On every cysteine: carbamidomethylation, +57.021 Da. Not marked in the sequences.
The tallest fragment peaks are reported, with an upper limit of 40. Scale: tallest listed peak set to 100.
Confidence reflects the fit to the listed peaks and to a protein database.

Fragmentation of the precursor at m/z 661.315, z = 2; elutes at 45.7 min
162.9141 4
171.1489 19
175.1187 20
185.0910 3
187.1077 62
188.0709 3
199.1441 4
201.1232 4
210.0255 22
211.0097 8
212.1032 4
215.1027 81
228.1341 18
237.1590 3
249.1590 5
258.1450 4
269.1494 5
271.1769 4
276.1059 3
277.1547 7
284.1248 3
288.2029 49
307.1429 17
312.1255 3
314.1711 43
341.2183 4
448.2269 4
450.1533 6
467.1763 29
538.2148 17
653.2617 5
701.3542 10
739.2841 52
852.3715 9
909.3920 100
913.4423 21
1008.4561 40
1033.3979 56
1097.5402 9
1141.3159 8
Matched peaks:
171.1489 internal VV-CO
187.1077 a2
199.1441 internal VV
201.1232 internal LS
215.1027 b2
258.1450 internal GLS
307.1429 y2
314.1711 b3
450.1533 y3-NH3
467.1763 y3
538.2148 y4
739.2841 y6
852.3715 y7
909.3920 y8
1008.4561 y9
Top hit: DVVVGLSNACCK (confidence 99%)
Modified residues: only the fixed ones; Formula: C53H92N16O19S2; Calculated mass: 1320.6166 Da; Order not fixed by the main ion series: D1-V2, S7-N8, C11-K12

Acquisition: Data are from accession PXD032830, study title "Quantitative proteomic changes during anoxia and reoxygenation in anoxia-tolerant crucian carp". Sample conditions: organism: Carassius carassius. Digestion of the proteins employed trypsin. Acquisition instrument: Q Exactive.